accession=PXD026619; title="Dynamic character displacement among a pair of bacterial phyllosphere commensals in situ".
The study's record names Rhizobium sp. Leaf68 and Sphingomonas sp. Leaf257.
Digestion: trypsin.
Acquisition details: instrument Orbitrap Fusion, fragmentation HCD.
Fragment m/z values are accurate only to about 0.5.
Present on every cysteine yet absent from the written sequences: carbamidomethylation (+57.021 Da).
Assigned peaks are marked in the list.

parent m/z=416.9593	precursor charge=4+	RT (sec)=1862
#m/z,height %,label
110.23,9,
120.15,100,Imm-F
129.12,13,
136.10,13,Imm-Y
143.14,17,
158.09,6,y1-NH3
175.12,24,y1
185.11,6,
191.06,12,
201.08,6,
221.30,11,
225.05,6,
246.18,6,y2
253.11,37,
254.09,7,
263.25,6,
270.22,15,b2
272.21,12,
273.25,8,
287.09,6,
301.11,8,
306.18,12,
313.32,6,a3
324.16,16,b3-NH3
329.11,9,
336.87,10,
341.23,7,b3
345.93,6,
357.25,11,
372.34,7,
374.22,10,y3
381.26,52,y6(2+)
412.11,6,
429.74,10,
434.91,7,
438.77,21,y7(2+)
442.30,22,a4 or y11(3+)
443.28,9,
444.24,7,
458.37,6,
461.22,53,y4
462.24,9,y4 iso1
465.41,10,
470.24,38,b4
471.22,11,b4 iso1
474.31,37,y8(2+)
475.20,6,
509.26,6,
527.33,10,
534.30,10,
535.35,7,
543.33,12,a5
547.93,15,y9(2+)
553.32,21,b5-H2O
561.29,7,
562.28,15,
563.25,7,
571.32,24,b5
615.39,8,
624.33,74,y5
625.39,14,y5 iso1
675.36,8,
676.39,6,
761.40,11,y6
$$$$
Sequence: IRAETFADHYSQAR
Probability: 0.99
Modifications: none; Theoretical neutral mass: 1663.8067 Da; Precursor error: +0.9 ppm; Explained intensity: 63%; Cleavages seen: 12 of 13; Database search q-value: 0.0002; Order not shown by the fragments: I1-R2